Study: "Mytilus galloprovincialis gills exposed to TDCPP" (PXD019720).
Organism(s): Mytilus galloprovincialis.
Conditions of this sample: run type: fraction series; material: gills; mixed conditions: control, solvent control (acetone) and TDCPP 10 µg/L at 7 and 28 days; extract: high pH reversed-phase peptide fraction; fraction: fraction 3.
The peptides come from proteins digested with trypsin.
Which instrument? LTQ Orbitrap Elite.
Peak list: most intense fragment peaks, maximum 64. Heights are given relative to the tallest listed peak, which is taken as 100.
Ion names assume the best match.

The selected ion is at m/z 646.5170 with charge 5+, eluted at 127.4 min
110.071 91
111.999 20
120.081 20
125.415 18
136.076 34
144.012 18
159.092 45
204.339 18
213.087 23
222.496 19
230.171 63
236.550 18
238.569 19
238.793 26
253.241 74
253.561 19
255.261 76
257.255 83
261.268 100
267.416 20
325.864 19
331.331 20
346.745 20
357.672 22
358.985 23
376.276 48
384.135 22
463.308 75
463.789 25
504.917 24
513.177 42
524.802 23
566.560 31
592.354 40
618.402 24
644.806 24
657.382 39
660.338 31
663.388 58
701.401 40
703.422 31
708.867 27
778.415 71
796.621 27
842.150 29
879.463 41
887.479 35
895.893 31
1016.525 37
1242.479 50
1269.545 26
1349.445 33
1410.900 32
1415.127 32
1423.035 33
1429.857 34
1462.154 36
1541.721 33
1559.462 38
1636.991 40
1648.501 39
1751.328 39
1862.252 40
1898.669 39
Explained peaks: y1 +K(tmt) (376.276), y2 +S (463.308), y3 +E (592.354), y4 +A (663.388), y5 +D (778.415), y6 +T (879.463), y7 +H (1016.525), b3 +MDH (384.135), b4 +E (513.177), b10+++ (504.917), int EVK(tmt)D (701.401), imm. H (110.071), imm. Y (136.076), imm. W (159.092), cleaved tag (230.171)
Best match: MDHEEVK(tmt)DWIIPPDYDHTDAESK(tmt)
Conf.: 0.90
Precursor mass error: -0.0 ppm | Share of listed intensity explained: 31% | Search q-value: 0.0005 | Source protein: Reticulocalbin-3 (MGAL_10B092212B, A0A8B6GTM1) | Order not fixed by the main ion series: M1-H3, E5-I10, I11-D16